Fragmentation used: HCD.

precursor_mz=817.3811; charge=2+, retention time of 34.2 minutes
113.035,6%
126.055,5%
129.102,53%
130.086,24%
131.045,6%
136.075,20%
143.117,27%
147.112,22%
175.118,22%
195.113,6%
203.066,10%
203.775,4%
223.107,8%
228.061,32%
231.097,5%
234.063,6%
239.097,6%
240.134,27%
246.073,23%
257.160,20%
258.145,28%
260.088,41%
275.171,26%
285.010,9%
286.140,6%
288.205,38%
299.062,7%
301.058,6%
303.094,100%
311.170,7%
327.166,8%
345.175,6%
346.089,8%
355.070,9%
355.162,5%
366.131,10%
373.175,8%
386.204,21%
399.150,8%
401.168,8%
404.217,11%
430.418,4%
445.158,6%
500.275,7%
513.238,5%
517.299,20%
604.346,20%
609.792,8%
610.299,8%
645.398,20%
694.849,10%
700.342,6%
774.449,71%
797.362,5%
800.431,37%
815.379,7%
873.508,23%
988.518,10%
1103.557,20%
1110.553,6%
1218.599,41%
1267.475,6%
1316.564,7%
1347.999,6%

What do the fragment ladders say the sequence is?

The 2+ precursor at m/z 817.3811 corresponds to a neutral mass of 1632.748 Da.

y ladder, starting at 19.018 for water plus a proton, read from the C-terminus:
y1 147.112: +128.094 = K
y2 275.171: +128.059 = Q
y3 404.217: +129.046 = E
y4 517.299: +113.082 = L/I
y5 645.398: +128.099 = K
y6 774.449: +129.051 = E
y7 873.508: +99.059 = V
y8 988.518: +115.010 = D
y9 1103.557: +115.039 = D
y10 1218.599: +115.042 = D
Last y ion to MH+: 415.16 = an unresolved gap

b-ion series, N-terminus onward, starting at 1.007 (a proton):
b1 131.045: +130.038 = S with the terminal +43.01
b2 246.073: +115.028 = D
b3 303.094: +57.021 = G

b 303.094 plus y 1218.599 differs from the neutral mass plus two protons by 113.07 = L/I

The peptide [Carbamyl]-SDGLDDDVEKLEQK is the match, with a theoretical mass of 1632.748 Da. These steps cannot tell L from I.

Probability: 99%
Peak labels: 303.094 is b3 | 774.449 is y6 | 129.102 is y1-H2O | 1218.599 is y10 | 228.061 is b2-H2O | 258.145 is y2-NH3 | 275.171 is y2 | 130.086 is y1-NH3 | 873.508 is y7 | 246.073 is b2 | 147.112 is y1 | 386.204 is y3-H2O | 257.160 is y2-H2O | 1103.557 is y9 | 517.299 is y4 | 645.398 is y5 | 404.217 is y3 | 988.518 is y8 | 694.849 is y12^2 | 346.089 is internal DDD | 609.792 is y10^2 | 401.168 is internal DGLD | 500.275 is y4-NH3 | 286.140 is internal DGL | 445.158 is internal DDDV | 131.045 is b1